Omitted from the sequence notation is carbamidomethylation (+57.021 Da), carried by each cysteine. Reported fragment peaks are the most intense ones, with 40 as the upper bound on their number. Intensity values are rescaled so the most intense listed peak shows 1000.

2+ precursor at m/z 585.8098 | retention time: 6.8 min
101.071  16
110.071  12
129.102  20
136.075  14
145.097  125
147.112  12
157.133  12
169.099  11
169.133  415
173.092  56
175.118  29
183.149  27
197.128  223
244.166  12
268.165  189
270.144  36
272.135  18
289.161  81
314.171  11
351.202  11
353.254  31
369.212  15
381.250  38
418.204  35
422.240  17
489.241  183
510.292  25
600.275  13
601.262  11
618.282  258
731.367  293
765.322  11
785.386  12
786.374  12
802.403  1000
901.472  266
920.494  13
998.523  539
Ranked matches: {"TAPVALEAENR": 0.99}
Calculated monoisotopic mass: 1169.6041 Da | Error: +0.9 ppm | Explained intensity: 95%
Assignments: 175.118 = y1; 289.161 = y2; 418.204 = y3; 489.241 = y4; 618.282 = y5; 731.367 = y6; 802.403 = y7; 901.472 = y8; 998.523 = y9; 173.092 = b2; 270.144 = b3; 369.212 = b4; 272.135 = y2-NH3; 600.275 = y5-H2O; 601.262 = y5-NH3; 351.202 = b4-H2O; 422.240 = b5-H2O; 145.097 = a2; 169.099 = internal-AP; 169.133 = internal-PV-CO; 197.128 = internal-PV; 268.165 = internal-APV; 314.171 = internal-ALE; 381.250 = internal-PVAL; 510.292 = internal-PVALE

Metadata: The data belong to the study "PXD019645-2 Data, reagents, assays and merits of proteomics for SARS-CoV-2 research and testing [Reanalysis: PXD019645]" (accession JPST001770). The digest was prepared with trypsin. MS instrument: Orbitrap Fusion Lumos.